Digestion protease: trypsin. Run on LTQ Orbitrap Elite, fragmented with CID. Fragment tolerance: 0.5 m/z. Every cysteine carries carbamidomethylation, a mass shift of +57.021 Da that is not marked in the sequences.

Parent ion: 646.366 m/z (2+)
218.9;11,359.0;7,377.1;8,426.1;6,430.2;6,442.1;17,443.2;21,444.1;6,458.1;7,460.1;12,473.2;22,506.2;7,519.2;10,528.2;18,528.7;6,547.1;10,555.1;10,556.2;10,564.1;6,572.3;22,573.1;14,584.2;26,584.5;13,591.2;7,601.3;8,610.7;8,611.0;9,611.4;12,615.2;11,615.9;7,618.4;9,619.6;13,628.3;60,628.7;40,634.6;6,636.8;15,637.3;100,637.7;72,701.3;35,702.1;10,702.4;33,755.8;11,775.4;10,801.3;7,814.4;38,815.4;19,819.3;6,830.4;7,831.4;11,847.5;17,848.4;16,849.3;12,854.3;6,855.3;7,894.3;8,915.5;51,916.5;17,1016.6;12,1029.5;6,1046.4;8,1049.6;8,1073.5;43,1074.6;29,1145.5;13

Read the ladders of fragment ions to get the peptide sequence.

A precursor at m/z 646.366 with charge 2+ means a neutral mass of 1290.717 Da.

y series from the C-terminal end, starting value H2O + H+ (19.018):
y? 473.2: +454.2 = an unread stretch
y? 572.3: +99.1 = V
y? 701.3: +129.0 = E
y? 814.4: +113.1 = L/I
y? 915.5: +101.1 = T
y? 1016.6: +101.1 = T
y? 1073.5: +56.9 = G
Gap between the last y ion and the whole peptide (MH+): 218.2 = tentatively A + F, or A + M(+15.99), or M + S, order unknown

Beginning at a proton (1.007), read the b ions from the N-terminus:
b2 218.9: +217.9 = tentatively A + F, or A + M(+15.99), or M + S, order unknown
b4 377.1: +158.2 = tentatively A + S, or G + T, order unknown
b6 591.2: +214.1 = tentatively D + V, or L/I + T, order unknown
b8 819.3: +228.1 = tentatively D + L/I, or E + V, or M + P, or N + N, order unknown
b10 1046.4: +227.1 = tentatively A + R, or K/Q + V, or L/I + N, order unknown
b11 1145.5: +99.1 = V
Delta mass, final b ion to full peptide (MH+ minus water): 128.2 = K/Q

These singly charged ions give only part of the sequence: [217.9 Da]GTTLEV[227.1 Da]V(K/Q). L = Leu or Ile.

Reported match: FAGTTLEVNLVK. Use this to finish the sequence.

- FA: calculated 218.106, observed 217.9
- NL: calculated 227.127, observed 227.1
Peptide mass: 1290.718 Da (calculated).

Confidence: very high, 99%
Peaks accounted for:
* 637.3 = precursor-H2O(2+)
* 915.5 = y8
* 1073.5 = y10
* 814.4 = y7
* 701.3 = y6
* 1074.6 = y10 13C
* 572.3 = y5
* 473.2 = y4
* 815.4 = y7 13C
* 916.5 = y8 13C
* 1145.5 = b11
* 1016.6 = y9
* 460.1 = b5-H2O
* 218.9 = b2
* 377.1 = b4
* 1046.4 = b10
* 359.0 = b4-H2O
* 591.2 = b6
* 801.3 = b8-H2O
* 458.1 = y8(2+)
* 819.3 = b8
* 1029.5 = b10-NH3